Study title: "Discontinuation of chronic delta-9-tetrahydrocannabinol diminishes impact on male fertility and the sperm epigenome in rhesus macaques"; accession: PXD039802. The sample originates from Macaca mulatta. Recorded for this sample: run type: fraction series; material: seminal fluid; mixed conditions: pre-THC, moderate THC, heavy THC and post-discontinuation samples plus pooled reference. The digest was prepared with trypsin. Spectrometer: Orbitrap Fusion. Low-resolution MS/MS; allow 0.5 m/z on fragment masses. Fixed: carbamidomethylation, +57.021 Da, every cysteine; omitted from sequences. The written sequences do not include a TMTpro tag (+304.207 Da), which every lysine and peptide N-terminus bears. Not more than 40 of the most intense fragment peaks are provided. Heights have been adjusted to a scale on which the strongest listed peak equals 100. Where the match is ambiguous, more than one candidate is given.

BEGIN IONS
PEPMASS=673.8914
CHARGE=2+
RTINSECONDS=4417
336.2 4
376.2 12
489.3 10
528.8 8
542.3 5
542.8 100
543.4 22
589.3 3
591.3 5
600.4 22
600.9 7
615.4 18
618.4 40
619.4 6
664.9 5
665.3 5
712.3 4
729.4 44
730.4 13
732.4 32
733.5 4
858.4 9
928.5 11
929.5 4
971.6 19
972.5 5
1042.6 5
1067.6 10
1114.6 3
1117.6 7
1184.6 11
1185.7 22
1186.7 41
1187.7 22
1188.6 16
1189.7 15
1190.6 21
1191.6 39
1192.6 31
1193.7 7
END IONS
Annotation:
542.8: b7 2+
729.4: y6
618.4: b3
732.4: b4
600.4: b3-H2O
971.6: y8
615.4: y5
730.4: y6 isotope
376.2: b1
928.5: b6
1067.6: b7-NH3
489.3: b2
858.4: y7
619.4: b3 isotope
972.5: y8 isotope
591.3: b8 2+
664.9: p-H2O 2+
712.3: y6-NH3
733.5: b4 isotope
929.5: b6 isotope
Possible identities:
- ALENPVRPF: firm, 99%
PTMs: only the fixed ones
Formula: C56[13C]7H100N14[15N]2O16
Mass error: +0.3 ppm
Explained intensity: 56%
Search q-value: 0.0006
Residues whose order the peaks leave open: P5-V6